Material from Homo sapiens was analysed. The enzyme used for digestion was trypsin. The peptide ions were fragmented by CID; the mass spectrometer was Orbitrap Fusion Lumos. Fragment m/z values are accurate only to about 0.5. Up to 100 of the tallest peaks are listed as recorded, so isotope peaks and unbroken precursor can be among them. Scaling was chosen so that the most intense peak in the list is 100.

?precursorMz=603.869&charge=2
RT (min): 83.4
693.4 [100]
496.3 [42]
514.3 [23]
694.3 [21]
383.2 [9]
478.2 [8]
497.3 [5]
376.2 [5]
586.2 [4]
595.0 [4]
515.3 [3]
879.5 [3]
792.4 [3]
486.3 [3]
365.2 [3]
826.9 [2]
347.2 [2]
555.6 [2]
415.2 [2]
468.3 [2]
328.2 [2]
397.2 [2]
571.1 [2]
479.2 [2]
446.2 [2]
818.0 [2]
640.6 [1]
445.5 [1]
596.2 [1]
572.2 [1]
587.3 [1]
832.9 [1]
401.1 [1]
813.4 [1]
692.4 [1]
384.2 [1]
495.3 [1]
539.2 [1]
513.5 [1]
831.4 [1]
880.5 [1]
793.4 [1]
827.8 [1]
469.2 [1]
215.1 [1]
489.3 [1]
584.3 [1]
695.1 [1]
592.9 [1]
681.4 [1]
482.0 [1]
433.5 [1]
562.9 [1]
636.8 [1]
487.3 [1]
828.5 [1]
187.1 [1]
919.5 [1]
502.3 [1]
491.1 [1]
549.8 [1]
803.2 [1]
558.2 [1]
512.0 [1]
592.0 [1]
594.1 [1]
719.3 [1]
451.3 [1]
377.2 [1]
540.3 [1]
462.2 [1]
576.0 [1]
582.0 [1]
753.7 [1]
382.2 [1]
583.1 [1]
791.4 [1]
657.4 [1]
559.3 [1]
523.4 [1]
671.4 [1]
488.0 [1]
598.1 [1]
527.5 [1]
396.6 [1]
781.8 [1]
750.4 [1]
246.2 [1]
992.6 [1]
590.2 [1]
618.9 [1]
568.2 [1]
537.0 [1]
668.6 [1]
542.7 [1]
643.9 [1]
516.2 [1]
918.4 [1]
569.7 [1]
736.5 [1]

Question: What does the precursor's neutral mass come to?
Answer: Subtract 1.00728 from the m/z and multiply the result by 2: 1205.723 Da.

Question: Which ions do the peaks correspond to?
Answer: 376.2 -> y1; 693.4 -> y4; 347.2 -> y4²⁺; 792.4 -> y5; 879.5 -> y6; 415.2 -> b4; 514.3 -> b5; 496.3 -> b5-H2O; 486.3 -> a5; 595.0 -> parent-H2O²⁺; 377.2 -> y1 iso1; 497.3 -> b5-H2O iso1; 515.3 -> b5 iso1; 694.3 -> y4 iso1; 793.4 -> y5 iso1; 880.5 -> y6 iso1

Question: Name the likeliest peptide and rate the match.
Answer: TLLSVPGYK(tmt)
Estimated probability: 99%

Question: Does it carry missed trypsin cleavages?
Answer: No missed cleavages.

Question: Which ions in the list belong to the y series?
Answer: y1, y4, y5 and y6.

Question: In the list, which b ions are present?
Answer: b4 and b5.

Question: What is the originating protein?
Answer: Valine--tRNA ligase (VARS1, P26640), residues 499 to 507.